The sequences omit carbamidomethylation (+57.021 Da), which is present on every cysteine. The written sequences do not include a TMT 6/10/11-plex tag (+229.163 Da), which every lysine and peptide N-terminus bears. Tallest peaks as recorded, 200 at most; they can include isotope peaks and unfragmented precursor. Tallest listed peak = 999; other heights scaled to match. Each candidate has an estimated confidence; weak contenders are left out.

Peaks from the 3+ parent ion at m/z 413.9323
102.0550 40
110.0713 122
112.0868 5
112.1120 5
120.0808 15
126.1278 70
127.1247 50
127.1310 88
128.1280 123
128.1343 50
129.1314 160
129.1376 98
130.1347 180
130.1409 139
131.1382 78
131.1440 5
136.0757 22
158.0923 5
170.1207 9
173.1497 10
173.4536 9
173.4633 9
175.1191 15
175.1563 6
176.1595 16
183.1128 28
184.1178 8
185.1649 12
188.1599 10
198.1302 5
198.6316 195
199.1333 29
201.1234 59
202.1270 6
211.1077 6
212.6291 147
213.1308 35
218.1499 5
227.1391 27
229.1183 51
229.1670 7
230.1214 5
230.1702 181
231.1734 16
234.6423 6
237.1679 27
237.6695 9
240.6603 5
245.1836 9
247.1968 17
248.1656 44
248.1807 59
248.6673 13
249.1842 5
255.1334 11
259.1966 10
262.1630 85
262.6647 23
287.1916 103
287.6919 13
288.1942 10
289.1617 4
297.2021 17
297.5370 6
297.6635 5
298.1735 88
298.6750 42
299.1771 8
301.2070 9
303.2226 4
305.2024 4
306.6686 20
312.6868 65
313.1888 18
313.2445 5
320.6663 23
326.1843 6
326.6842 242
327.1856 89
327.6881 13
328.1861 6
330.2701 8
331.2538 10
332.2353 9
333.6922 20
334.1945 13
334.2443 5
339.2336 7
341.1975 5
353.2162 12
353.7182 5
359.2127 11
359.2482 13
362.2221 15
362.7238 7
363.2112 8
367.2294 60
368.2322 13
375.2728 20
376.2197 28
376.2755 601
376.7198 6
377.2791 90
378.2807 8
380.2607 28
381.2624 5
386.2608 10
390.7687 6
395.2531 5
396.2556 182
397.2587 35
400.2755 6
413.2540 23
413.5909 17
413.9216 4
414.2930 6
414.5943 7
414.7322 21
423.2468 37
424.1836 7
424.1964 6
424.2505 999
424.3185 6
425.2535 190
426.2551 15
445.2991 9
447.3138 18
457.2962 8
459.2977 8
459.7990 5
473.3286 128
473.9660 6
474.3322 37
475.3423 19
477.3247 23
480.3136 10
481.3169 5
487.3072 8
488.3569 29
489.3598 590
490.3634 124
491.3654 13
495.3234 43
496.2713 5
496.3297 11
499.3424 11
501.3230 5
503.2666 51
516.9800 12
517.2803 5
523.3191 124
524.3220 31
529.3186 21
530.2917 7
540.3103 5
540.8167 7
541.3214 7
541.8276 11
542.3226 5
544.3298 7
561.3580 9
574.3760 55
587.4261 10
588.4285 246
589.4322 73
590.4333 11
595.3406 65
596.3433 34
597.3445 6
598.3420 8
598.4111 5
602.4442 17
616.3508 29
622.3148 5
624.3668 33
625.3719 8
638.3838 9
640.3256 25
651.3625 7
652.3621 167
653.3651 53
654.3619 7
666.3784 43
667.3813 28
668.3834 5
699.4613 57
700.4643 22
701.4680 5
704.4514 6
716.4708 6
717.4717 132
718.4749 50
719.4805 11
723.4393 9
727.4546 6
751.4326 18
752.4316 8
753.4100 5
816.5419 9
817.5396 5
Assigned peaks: y_1 at 376.2755, y_2 at 489.3598, y_2 2+ at 245.1836, y_3 at 588.4285, y_4 at 717.4717, y_5 at 816.5419, b_1 at 287.1916, b_2 at 424.2505, b_2 2+ at 212.6291, b_3 at 523.3191, b_3 2+ at 262.1630, b_4 at 652.3621, b_4 2+ at 326.6842, b_5 at 751.4326, b_5 2+ at 376.2197, y_1-NH3 at 359.2482, y_4-H2O at 699.4613, a_1 at 259.1966, a_2 at 396.2556, a_3 at 495.3234, a_4 at 624.3668, a_5 at 723.4393, int VE-CO at 201.1234, int VE-H2O at 211.1077, int VE at 229.1183, int VEV at 328.1861, imm(E) at 102.0550, imm(H) at 110.0713, cleaved tag at 230.1702, reporter ion at 126.1278, reporter ion at 127.1247, reporter ion at 127.1310, reporter ion at 128.1280, reporter ion at 128.1343, reporter ion at 129.1314, reporter ion at 129.1376, reporter ion at 130.1347, reporter ion at 130.1409, reporter ion at 131.1382, reporter ion at 131.1440, int VE-CO isotope at 202.1270, b_2 2+ isotope at 213.1308, int VE isotope at 230.1214, cleaved tag isotope at 231.1734, b_3 2+ isotope at 262.6647, b_1 isotope at 288.1942, b_4 2+ isotope at 327.1856, b_4 2+ 2nd isotope at 327.6881, b_5 2+ isotope at 376.7198, y_1 isotope at 377.2791, y_1 2nd isotope at 378.2807, a_2 isotope at 397.2587, b_2 isotope at 425.2535, b_2 2nd isotope at 426.2551, y_2 isotope at 490.3634, y_2 2nd isotope at 491.3654, a_3 isotope at 496.3297, b_3 isotope at 524.3220, y_3 isotope at 589.4322, y_3 2nd isotope at 590.4333, a_4 isotope at 625.3719, b_4 isotope at 653.3651, y_4-H2O isotope at 700.4643, y_4-H2O 2nd isotope at 701.4680, y_4 isotope at 718.4749, y_4 2nd isotope at 719.4805, b_5 isotope at 752.4316, y_5 isotope at 817.5396
Peptide: GHVEVLK
Assignment confidence: 99%
Monoisotopic mass: 1238.7753 Da
Bonds covered: 6 of 6
Protein match: 2-5A-dependent ribonuclease (RNASEL, Q05823)
Observed mass: 1238.775 Da
Stretches of unproven order: none

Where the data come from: Sample: Homo sapiens. Protease for the digest: trypsin. Run on Orbitrap Fusion, fragmented with HCD.